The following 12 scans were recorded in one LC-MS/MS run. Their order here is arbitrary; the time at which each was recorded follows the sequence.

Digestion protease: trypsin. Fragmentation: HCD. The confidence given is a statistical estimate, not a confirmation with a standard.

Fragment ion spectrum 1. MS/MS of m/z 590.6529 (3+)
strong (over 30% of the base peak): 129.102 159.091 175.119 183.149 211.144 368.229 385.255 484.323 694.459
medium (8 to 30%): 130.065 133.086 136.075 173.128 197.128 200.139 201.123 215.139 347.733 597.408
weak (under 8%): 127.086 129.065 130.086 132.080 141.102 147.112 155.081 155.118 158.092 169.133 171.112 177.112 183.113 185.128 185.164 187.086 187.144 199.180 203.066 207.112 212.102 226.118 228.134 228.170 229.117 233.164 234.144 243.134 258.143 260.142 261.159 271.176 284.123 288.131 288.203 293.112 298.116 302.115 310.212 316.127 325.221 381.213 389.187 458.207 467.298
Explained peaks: 175.119: y1 +R, 288.203: y2 +I, 385.255: y3 +P, 484.323: y4 +V, 597.408: y5 +I, 694.459: y6 +P, 347.733: y6(2+), 260.142: b2 +MK, 389.187: b3 +E, 158.092: y1-17, 271.176: y2-17, 368.229: y3-17, 467.298: y4-17, 169.133: internal VP-28, 173.128: internal SI-28, 183.113: internal SI-18, 183.149: internal IP-28, 197.128: internal VP, 201.123: internal SI, 203.066: internal DS, 211.144: internal IP, 258.143: internal KE, 288.131: internal EW-28, 298.116: internal EW-18, 302.115: internal WD, 310.212: internal PIV, 316.127: internal EW, 159.091: Imm-W
Sequence: MKEWWDSIPIVPIR (98%)
Recorded at 66.9 min

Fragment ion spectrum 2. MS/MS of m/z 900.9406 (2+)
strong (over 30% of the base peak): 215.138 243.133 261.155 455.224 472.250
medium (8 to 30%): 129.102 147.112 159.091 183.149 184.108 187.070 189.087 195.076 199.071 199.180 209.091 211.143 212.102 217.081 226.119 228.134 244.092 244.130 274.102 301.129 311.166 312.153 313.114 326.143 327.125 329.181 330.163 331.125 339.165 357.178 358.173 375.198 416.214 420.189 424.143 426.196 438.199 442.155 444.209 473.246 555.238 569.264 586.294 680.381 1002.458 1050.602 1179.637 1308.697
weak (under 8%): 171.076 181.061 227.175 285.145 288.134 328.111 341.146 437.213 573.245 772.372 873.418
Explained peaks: 147.112: y1 +K, 261.155: y2 +N, 375.198: y3 +N, 472.250: y4 +P, 586.294: y5 +N, 772.372: y6 +W, 873.418: y7 +T, 1002.458: y8 +E, 243.133: b2 +IE, 330.163: b3 +S, 573.245: b6 +EGG, 129.102: y1-18, 244.130: y2-17, 358.173: y3-17, 455.224: y4-17, 569.264: y5-17, 312.153: b3-18, 555.238: b6-18, 215.138: a2, 184.108: internal NP-28, 187.070: internal EG, 189.087: internal ES-28, 199.071: internal ES-18, 199.180: internal LI-28, 212.102: internal NP, 217.081: internal ES, 227.175: internal LI, 228.134: internal GGL, 244.092: internal EGG, 274.102: internal SEG, 288.134: internal TW, 301.129: internal WN, 326.143: internal NPN, 331.125: internal SEGG, 357.178: internal EGGL, 159.091: Imm-W
Sequence: IESEGGLIETWNPNNK (99%)
Recorded at 46.8 min

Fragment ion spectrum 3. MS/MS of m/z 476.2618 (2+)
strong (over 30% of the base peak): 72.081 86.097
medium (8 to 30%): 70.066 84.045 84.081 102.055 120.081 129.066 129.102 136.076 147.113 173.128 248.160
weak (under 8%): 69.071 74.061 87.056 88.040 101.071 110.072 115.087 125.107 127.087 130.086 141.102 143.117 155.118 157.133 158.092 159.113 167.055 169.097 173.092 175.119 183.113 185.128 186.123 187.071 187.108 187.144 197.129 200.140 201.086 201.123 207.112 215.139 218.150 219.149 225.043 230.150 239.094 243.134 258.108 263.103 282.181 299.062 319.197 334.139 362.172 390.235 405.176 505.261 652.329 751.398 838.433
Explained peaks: 147.113: y1 +K, 248.160: y2 +T, 319.197: y3 +A, 390.235: y4 +A, 505.261: y5 +D, 652.329: y6 +F, 751.398: y7 +V, 838.433: y8 +S, 201.123: b2 +LS, 129.102: y1-18, 130.086: y1-17, 230.150: y2-18, 187.108: y4-17(2+), 183.113: b2-18, 282.181: b3-18, 173.128: a2, 173.092: internal AT, 187.071: internal DA, 258.108: internal DAA, 263.103: internal FD, 334.139: internal FDA, 362.172: internal VFD, 405.176: internal FDAA, 72.081: Imm-V, 74.061: Imm-T, 84.081: Imm-K-17, 86.097: Imm-L/I, 88.040: Imm-D, 120.081: Imm-F
Sequence: LSVFDAATK (99%)
Recorded at 31.5 min

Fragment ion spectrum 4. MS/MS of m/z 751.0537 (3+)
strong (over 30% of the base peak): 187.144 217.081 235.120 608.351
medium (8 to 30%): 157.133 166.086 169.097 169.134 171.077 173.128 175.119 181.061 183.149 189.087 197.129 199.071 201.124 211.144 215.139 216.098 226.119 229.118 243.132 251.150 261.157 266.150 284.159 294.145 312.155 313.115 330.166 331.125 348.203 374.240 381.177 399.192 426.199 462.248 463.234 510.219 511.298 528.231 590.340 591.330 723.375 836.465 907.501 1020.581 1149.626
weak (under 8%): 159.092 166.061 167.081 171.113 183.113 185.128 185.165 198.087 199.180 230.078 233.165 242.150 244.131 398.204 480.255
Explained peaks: 261.157: y2 +NK, 374.240: y3 +L, 511.298: y4 +H, 608.351: y5 +P, 723.375: y6 +D, 836.465: y7 +L, 907.501: y8 +A, 1020.581: y9 +L, 1149.626: y10 +E, 217.081: b2 +ES, 330.166: b3 +I, 244.131: y2-17, 591.330: y5-17, 199.071: b2-18, 312.155: b3-18, 528.231: b5-18, 189.087: a2, 198.087: internal GGT-18, 216.098: internal GGT, 230.078: internal DGG, 331.125: internal DGGT, 348.203: internal PHL, 462.248: internal PHLN
Sequence: ESIDTLDGGTIELALDPHLNK (99%)
Recorded at 61.8 min

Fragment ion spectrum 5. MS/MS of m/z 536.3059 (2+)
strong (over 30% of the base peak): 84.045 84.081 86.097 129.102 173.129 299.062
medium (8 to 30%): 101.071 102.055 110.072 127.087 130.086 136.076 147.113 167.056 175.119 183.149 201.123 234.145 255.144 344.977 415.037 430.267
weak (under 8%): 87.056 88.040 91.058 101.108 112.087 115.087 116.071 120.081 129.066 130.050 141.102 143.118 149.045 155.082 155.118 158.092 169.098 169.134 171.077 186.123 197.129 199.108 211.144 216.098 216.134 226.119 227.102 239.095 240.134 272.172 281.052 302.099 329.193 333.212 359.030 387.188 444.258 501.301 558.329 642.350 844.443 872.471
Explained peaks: 147.113: y1 +K, 234.145: y2 +S, 333.212: y3 +V, 430.267: y4 +P, 844.443: y8, 642.350: b6, 129.102: y1-18, 130.086: y1-17, 216.134: y2-18, 211.144: b2-17, 101.108: a1, 84.081: Imm-K-17, 86.097: Imm-L/I, 88.040: Imm-D
Sequence: KVADDIPVSK (99%)
Recorded at 16.3 min

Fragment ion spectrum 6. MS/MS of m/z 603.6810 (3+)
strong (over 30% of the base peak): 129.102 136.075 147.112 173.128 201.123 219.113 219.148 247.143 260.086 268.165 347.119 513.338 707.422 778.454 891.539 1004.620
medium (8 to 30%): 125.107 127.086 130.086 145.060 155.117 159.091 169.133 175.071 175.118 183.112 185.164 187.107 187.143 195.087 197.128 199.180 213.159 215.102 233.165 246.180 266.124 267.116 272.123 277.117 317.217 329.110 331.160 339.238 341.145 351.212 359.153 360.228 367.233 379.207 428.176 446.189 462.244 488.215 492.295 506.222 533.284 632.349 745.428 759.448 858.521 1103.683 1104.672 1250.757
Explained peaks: 147.112: y1 +K, 246.180: y2 +V, 317.217: y3 +A, 513.338: y5 +PV, 707.422: y7 +GH, 778.454: y8 +A, 891.539: y9 +L, 1004.620: y10 +I, 1103.683: y11 +V, 1250.757: y12 +F, 201.123: b2 +LS, 129.102: y1-18, 130.086: y1-17, 183.112: b2-18, 173.128: a2, 260.086: internal SGD, 266.124: internal AGH, 268.165: internal PVA, 272.123: internal GDV, 347.119: internal SSGD, 359.153: internal SGDV, 360.228: internal FVI, 367.233: internal PVAV, 379.207: internal LAGH
Sequence: LSSGDVFVILAGHPVAVK (99%)
Recorded at 60.2 min

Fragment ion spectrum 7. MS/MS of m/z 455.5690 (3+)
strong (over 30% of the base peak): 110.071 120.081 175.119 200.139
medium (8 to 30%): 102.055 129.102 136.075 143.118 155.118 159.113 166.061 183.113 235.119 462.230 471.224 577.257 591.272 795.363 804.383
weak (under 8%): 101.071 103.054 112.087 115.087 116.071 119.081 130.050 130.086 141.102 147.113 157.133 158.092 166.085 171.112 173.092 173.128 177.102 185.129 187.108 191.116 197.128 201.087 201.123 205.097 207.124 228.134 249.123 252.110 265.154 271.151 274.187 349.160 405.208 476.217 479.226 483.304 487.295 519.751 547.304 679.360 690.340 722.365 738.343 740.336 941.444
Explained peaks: 175.119: y1 +R, 405.208: y3 +TE, 462.230: y4 +G, 577.257: y5 +D, 690.340: y6 +I, 804.383: y7 +N, 941.444: y8 +H, 471.224: y8(2+), 519.751: y9(2+) +P, 228.134: b2 +NL, 158.092: y1-17, 200.139: a2, 349.160: internal PHN, 102.055: Imm-E, 110.071: Imm-H, 112.087: Imm-R-17
Sequence: NLVPHNIDGTER (99%)
Recorded at 21.6 min

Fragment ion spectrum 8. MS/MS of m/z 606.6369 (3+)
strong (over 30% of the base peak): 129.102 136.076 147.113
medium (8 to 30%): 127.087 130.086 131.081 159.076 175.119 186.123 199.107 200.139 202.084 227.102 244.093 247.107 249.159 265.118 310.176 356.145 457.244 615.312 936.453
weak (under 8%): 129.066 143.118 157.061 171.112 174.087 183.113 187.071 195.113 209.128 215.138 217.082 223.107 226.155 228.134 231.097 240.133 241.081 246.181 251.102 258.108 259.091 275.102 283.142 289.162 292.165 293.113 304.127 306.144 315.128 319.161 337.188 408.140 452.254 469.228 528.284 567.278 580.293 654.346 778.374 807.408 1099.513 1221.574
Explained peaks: 147.113: y1 +K, 310.176: y2 +Y, 457.244: y3 +F, 528.284: y4 +A, 615.312: y5 +S, 778.374: y6 +Y, 1221.574: y10, 226.155: b2 +KP, 654.346: b6, 129.102: y1-18, 130.086: y1-17, 292.165: y2-18, 209.128: b2-17, 337.188: b3-18, 580.293: b5-17, 319.161: b6-17(2+), 306.144: internal SAF, 356.145: internal PEE, 469.228: internal PEEI, 136.076: Imm-Y
Sequence: KPEEIGKEEYSAFYK (99%)
Recorded at 29.2 min

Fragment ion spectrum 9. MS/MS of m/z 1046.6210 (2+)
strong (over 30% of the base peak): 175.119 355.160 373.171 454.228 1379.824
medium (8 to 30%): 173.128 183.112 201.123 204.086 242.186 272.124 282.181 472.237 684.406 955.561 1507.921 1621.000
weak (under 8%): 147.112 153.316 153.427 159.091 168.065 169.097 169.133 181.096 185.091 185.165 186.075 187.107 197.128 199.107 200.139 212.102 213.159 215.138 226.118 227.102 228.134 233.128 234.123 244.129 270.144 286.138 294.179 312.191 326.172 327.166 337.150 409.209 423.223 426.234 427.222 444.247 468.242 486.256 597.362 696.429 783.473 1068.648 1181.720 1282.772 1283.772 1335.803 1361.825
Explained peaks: 175.119: y1 +R, 684.406: y6, 783.473: y7 +V, 955.561: y9 +TA, 1068.648: y10 +L, 1181.720: y11 +L, 1282.772: y12 +T, 1379.824: y13 +P, 1507.921: y14 +K, 1621.000: y15 +L, 272.124: b3 +GDV, 373.171: b4 +T, 472.237: b5 +V, 1361.825: y13-18, 355.160: b4-18, 454.228: b5-18, 244.129: a3, 444.247: a5, 169.097: internal PA, 169.133: internal VP-28, 173.128: internal VT-28, 181.096: internal PT-18, 183.112: internal VT-18, 185.165: internal VL-28, 197.128: internal VP, 199.107: internal PT, 201.123: internal VT, 213.159: internal VL, 215.138: internal TL, 242.186: internal LK, 282.181: internal PAI, 294.179: internal PTL-18, 312.191: internal PTL, 597.362: internal PTLLTA, 1283.772: y12 isotope
Sequence: GDVTVLKPTLLTAVPAIIDR (99%)
Recorded at 64.7 min

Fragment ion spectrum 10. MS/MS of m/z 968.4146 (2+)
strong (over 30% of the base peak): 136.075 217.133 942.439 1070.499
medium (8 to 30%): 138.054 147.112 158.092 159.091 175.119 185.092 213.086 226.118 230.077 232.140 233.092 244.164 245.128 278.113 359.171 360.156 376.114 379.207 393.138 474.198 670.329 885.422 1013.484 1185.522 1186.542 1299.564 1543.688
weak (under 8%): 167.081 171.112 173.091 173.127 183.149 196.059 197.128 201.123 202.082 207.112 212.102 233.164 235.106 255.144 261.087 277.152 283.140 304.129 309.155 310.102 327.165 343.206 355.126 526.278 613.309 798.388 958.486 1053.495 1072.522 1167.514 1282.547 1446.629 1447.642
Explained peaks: 175.119: y1 +R, 232.140: y2 +G, 379.207: y3 +F, 526.278: y4 +F, 613.309: y5 +S, 670.329: y6 +G, 798.388: y7 +Q, 885.422: y8 +S, 942.439: y9 +G, 1013.484: y10 +A, 1070.499: y11 +G, 1185.522: y12 +D, 1299.564: y13 +N, 1446.629: y14 +F, 1543.688: y15 +P, 278.113: b2 +YN, 393.138: b3 +D, 158.092: y1-17, 1167.514: y12-18, 1282.547: y13-17, 261.087: b2-17, 376.114: b3-17, 185.092: internal DP-28, 202.082: internal ND-28, 207.112: internal SF-28, 213.086: internal DP, 217.133: internal PF-28, 230.077: internal ND, 235.106: internal SF, 245.128: internal PF, 359.171: internal PFN, 360.156: internal DPF, 474.198: internal NDPF, 136.075: Imm-Y, 1447.642: y14 isotope
Sequence: YNDPFNDGAGSQGSFFGR (99%)
Recorded at 55.4 min

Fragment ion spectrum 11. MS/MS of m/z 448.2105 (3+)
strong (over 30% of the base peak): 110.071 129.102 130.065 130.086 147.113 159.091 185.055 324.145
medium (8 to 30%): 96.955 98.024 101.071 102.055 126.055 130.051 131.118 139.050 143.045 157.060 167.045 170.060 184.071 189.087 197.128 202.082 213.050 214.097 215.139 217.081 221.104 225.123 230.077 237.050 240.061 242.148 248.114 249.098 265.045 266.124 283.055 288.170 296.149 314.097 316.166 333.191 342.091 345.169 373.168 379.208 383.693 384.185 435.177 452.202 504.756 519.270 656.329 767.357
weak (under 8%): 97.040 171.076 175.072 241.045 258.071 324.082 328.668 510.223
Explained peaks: 147.113: y1 +K, 333.191: y2 +W, 519.270: y3 +W, 656.329: y4 +H, 328.668: y4(2+), 230.077: b2 +ND, 129.102: y1-18, 130.086: y1-17, 316.166: y2-17, 767.357: y5-17, 384.185: y5-17(2+), 504.756: y7-18(2+), 213.050: b2-17, 202.082: a2, 379.208: internal LQH, 452.202: internal QHW, 510.223: internal HWW, 101.071: Imm-Q, 102.055: Imm-E, 110.071: Imm-H, 159.091: Imm-W
Sequence: NDSELQHWWK (99%)
Recorded at 37.8 min

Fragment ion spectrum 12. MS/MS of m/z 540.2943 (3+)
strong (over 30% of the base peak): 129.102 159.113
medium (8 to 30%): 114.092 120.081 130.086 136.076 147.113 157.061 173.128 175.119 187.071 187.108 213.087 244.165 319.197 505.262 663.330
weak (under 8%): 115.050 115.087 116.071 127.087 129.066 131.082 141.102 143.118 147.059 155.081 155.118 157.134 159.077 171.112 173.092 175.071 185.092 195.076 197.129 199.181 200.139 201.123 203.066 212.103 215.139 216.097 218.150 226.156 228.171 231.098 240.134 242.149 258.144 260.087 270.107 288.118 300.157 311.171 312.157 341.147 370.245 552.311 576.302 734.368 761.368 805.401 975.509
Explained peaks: 147.113: y1 +K, 218.150: y2 +A, 319.197: y3 +T, 505.262: y5 +GE, 576.302: y6 +A, 663.330: y7 +S, 734.368: y8 +A, 805.401: y9 +A, 975.509: y11 +GL, 552.311: y12(2+) +K, 187.108: b2 +SV, 129.102: y1-18, 130.086: y1-17, 200.139: y2-18, 201.123: y2-17, 159.113: a2, 129.066: internal AG, 131.082: internal AS-28, 143.118: internal GL-28, 155.081: internal TA-18, 159.077: internal AS, 171.112: internal GL, 173.092: internal TA, 187.071: internal GE, 213.087: internal ET-18, 216.097: internal SAG, 228.171: internal VK, 231.098: internal ET, 242.149: internal GLA, 270.107: internal GET-18, 288.118: internal GET, 370.245: internal KGLA
Sequence: SVETVKGLAASAGETAK (99%)
Recorded at 26.3 min